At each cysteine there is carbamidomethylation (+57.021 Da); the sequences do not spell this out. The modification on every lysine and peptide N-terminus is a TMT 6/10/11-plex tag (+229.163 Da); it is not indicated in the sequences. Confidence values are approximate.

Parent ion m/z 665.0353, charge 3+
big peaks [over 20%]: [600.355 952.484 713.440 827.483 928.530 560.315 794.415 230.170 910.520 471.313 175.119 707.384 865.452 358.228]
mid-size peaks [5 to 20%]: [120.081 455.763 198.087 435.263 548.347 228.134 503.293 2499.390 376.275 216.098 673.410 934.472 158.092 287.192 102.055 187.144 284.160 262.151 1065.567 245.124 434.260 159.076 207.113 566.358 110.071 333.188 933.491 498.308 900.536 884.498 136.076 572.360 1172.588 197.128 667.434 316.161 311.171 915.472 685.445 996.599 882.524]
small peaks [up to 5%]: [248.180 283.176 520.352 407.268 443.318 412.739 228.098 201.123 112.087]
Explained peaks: 175.119 -> y1, 262.151 -> y2, 333.188 -> y3, 503.293 -> y5, 560.315 -> y6, 707.384 -> y7, 794.415 -> y8, 865.452 -> y9, 952.484 -> y10, 1065.567 -> y11, 358.228 -> b1, 471.313 -> b2, 600.355 -> b3, 713.440 -> b4, 827.483 -> b5, 928.530 -> b6, 158.092 -> y1-NH3, 245.124 -> y2-NH3, 316.161 -> y3-NH3, 934.472 -> y10-H2O, 910.520 -> b6-H2O, 443.318 -> a2, 572.360 -> a3, 685.445 -> a4, 900.536 -> a6, 159.076 -> internal-SA, 198.087 -> internal-NT-H2O, 201.123 -> internal-IS, 216.098 -> internal-NT, 228.134 -> internal-IN, 102.055 -> E immonium, 112.087 -> R-NH3 immonium, 120.081 -> F immonium, 230.170 -> tag ion
ID: QIEINTISASFGGLASR
ID confidence: 99%
Calculated monoisotopic mass: 1992.0843 Da
Precursor mass error: -0.1 ppm
Matched intensity: 77%
Bond coverage: 15 of 16
Measured neutral mass: 1992.084 Da

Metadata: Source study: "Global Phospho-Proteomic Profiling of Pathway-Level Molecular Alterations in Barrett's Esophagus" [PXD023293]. Derived from Homo sapiens. Sample conditions: material: esophageal biopsy; multiplexed: Barrett's esophagus, paired adjacent normal and non-Barrett's control biopsies. Cleavage enzyme: trypsin. For these measurements the instrument was Q Exactive HF-X. Multiply charged fragments may be listed at their singly charged m/z, since the data were charge-deconvoluted.